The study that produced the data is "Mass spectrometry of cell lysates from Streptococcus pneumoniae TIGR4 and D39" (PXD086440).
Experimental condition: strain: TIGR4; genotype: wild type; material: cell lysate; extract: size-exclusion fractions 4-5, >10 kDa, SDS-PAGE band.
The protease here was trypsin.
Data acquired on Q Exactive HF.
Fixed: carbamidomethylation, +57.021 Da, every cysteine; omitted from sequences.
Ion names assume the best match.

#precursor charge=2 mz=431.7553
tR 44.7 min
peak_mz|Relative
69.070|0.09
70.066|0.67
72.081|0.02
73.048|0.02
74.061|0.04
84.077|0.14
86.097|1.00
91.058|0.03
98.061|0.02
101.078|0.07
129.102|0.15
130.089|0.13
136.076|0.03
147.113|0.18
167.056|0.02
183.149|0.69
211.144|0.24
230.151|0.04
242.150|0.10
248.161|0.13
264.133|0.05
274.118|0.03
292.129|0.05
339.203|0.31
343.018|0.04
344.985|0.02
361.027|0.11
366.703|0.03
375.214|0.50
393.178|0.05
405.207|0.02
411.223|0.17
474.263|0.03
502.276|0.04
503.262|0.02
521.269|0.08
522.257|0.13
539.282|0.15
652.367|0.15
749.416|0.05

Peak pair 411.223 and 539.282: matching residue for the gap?
It works out to 128.059, which fits glutamine (Q) (residue mass 128.059).

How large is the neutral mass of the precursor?
The m/z less the proton mass (1.00728), all multiplied by 2, is 861.496 Da.

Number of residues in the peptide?
7 residues long.

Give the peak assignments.
y1 at 147.113; y2 at 248.161; y3 at 411.223; y4 at 539.282; y5 at 652.367; y6 at 749.416; y6++ at 375.214; b2 at 211.144; y1-H2O at 129.102; y1-NH3 at 130.089; y2-H2O at 230.151; y4-H2O at 521.269; y4-NH3 at 522.257; y6-NH3++ at 366.703; a2 at 183.149; int(IQ) at 242.150; int(QY-CO) at 264.133; int(QY) at 292.129; int(PIQ) at 339.203; int(QYT) at 393.178; imm(P) at 70.066; imm(T) at 74.061; imm(L/I) at 86.097; imm(Y) at 136.076

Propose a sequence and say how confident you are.
  IPIQYTK - 99%

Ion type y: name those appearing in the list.
y1, y2, y3, y4, y5 and y6.

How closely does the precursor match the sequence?
The theoretical value, m/z 431.7553, yields a relative error of 0.0 ppm.

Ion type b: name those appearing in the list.
b2.

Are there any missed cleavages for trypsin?
Zero.